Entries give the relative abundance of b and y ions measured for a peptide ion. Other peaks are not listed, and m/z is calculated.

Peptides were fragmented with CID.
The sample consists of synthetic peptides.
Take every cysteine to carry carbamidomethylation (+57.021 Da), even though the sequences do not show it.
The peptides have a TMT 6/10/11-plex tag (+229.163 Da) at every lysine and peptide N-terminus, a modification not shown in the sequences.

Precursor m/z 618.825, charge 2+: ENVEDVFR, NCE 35
175.119	2	y1
322.187	2	y2
359.213	7	b1
421.256	89	y3
473.256	6	b2
536.283	15	y4
572.324	8	b3
665.325	3	y5
701.367	17	b4
764.394	5	y6
816.394	100	b5
878.437	9	y7
915.462	18	b6
1062.531	11	b7

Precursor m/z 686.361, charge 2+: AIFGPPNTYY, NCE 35
345.145	38	y2
414.291	62	b2
560.235	12	y4
561.360	75	b3
618.381	62	b4
754.341	50	y6
811.362	75	y7
812.487	25	b6
926.530	25	b7
958.430	50	y8
1027.577	100	b8

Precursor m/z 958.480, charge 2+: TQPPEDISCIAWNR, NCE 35
331.218	9	b1
459.276	37	b2
475.241	3	y3
546.278	7	y4
556.329	2	b3
659.362	4	y5
680.819	1	y11++
729.346	12	y12++
782.425	7	b5
793.375	1	y13++
819.393	5	y6
897.452	51	b6
906.425	11	y7
1010.536	6	b7
1019.509	58	y8
1097.568	4	b8
1134.536	12	y9
1257.598	5	b9
1263.579	3	y10
1360.631	17	y11
1370.682	7	b10
1441.719	12	b11
1457.684	100	y12
1585.743	5	y13
1627.799	3	b12
1741.842	4	b13

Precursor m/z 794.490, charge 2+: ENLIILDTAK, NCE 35
359.213	14	b1
376.276	24	y1
445.281	4	y6++
447.313	11	y2
473.256	27	b2
548.361	100	y3
558.365	27	y8++
586.340	58	b3
663.387	33	y4
699.424	79	b4
776.472	46	y5
812.508	42	b5
889.556	69	y6
925.592	24	b6
1002.640	34	y7
1040.619	81	b7
1115.724	9	y8
1141.667	5	b8
1212.704	7	b9
1229.767	15	y9

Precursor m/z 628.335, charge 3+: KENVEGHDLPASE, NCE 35
235.092	3	y2
358.739	1	b2++
384.680	5	y7++
403.182	23	y4
516.266	3	y5
529.816	3	b5++
558.327	2	b6++
584.267	1	y11++
684.370	54	b8++
740.912	100	b9++
825.374	4	y8

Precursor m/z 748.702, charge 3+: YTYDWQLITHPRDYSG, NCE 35
299.135	1	y5++
393.234	8	b1
416.191	4	y7++
441.162	2	y4
466.715	6	y8++
494.281	8	b2
523.257	7	y9++
579.799	8	y10++
597.263	12	y5
643.828	22	y11++
657.345	89	b3
694.315	100	y6
736.868	8	y12++
772.371	79	b4
775.896	10	b10++
794.381	2	y13++
824.422	1	b11++
831.374	40	y7
875.913	2	y14++
902.473	4	b12++
926.437	3	y15++
932.422	69	y8
958.451	17	b5
959.986	11	b13++
1041.518	5	b14++
1045.506	45	y9
1085.034	2	b15++
1086.509	32	b6
1158.590	16	y10
1199.593	17	b7
1286.649	2	y11
1312.677	8	b8
1413.725	4	b9

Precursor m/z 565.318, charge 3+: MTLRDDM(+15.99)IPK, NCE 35
376.276	6	y1
423.739	11	b5++
473.328	39	y2
481.252	100	b6++
554.770	11	b7++
611.312	6	b8++
733.448	28	y4

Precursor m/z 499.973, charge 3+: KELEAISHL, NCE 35
269.161	5	y2
356.193	3	y3
358.739	4	b2++
415.281	2	b3++
456.245	23	y8++
479.802	11	b4++
515.321	26	b5++
540.314	1	y5
571.863	45	b6++
615.379	100	b7++
669.357	2	y6
683.908	7	b8++

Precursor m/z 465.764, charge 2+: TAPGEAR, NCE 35
175.119	16	y1
216.614	1	y4++
246.156	82	y2
331.218	8	b1
375.199	3	y3
402.255	25	b2
432.220	6	y4
499.308	2	b3
529.273	10	y5
556.329	8	b4
600.310	8	y6
685.372	100	b5
756.409	14	b6

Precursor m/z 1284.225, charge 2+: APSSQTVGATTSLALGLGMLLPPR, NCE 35
369.224	7	y3
482.309	14	y4
485.292	8	b3
572.324	10	b4
595.393	2	y5
700.383	33	b5
726.433	22	y6
783.455	28	y7
801.430	32	b6
834.479	2	y17++
884.013	1	y18++
896.539	13	y8
900.499	36	b7
934.537	6	y19++
953.560	42	y9
957.520	17	b8
1028.557	43	b9
1042.083	5	y21++
1066.644	38	y10
1085.599	5	y22++
1129.605	12	b10
1134.125	6	y23++
1137.681	42	y11
1230.653	13	b11
1250.765	30	y12
1317.685	10	b12
1337.797	39	y13
1430.769	22	b13
1438.845	42	y14
1501.806	16	b14
1539.893	46	y15
1610.930	35	y16
1614.890	9	b15
1667.951	100	y17
1671.911	3	b16
1767.020	20	y18
1784.996	14	b17
1868.067	25	y19
1973.057	5	b19
1996.126	16	y20

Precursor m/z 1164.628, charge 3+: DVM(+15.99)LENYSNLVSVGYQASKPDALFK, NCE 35
345.197	5	b1
376.276	14	y1
444.266	8	b2
523.344	8	y2
591.301	8	b3
636.428	4	y3
638.905	14	y7++
682.421	9	y8++
704.385	12	b4
707.465	64	y4
717.940	9	y9++
781.969	8	y10++
822.492	4	y5
833.428	15	b5
863.501	12	y11++
892.011	31	y12++
919.545	100	y6
941.546	9	y13++
947.471	16	b6
985.062	65	y14++
1034.596	16	y15++
1091.138	11	y16++
1110.534	81	b7
1191.675	26	y18++
1197.566	5	b8
1273.207	12	y19++
1276.803	14	y7
1287.170	70	b19++
1311.609	9	b9
1330.228	14	y20++
1363.835	19	y8
1393.210	74	b21++
1394.750	30	y21++
1424.693	16	b10
1428.728	8	b22++
1434.872	14	y9
1451.292	11	y22++
1485.270	12	b23++
1523.761	22	b11
1524.809	24	y23++
1558.804	22	b24++
1562.931	7	y10
1574.344	19	y24++
1610.793	12	b12
1709.862	8	b13
1725.994	4	y11
1766.883	3	b14
1783.015	15	y12
1882.084	4	y13
1929.947	3	b15
1969.116	9	y14

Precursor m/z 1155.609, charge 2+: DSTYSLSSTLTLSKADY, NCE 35
345.197	18	b1
432.229	18	b2
533.277	36	b3
664.369	9	y10++
696.340	55	b4
725.403	36	y4
783.372	64	b5
812.435	82	y5
896.456	55	b6
925.519	45	y6
983.488	55	b7
1007.559	100	b15++
1026.567	64	y7
1070.520	27	b8
1139.651	45	y8
1171.568	18	b9
1240.699	27	y9
1284.652	27	b10
1327.731	36	y10
1385.700	18	b11
1414.763	55	y11
1498.784	9	b12
1527.847	9	y12
1585.816	9	b13
1614.879	27	y13

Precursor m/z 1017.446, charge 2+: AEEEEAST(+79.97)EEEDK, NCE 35
301.207	5	b1
376.276	90	y1
430.250	17	b2
491.303	21	y2
559.292	30	b3
620.345	32	y3
673.782	7	y9++
688.335	45	b4
749.388	43	y4
802.824	2	y11++
817.378	77	b5
867.346	4	y12++
878.430	100	y5
888.415	82	b6
975.447	28	b7
1059.444	30	y6
1146.476	9	y7
1156.461	2	b8
1217.514	36	y8
1285.503	10	b9
1346.556	7	y9
1414.546	16	b10
1475.599	3	y10
1543.589	27	b11
1604.641	3	y11
1658.616	42	b12
1733.684	3	y12

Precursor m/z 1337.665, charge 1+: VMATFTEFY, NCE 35
460.279	10	b2
531.316	15	b3
632.364	21	b4
779.432	25	b5
880.480	32	b6
1009.434	93	y8
1156.591	100	b8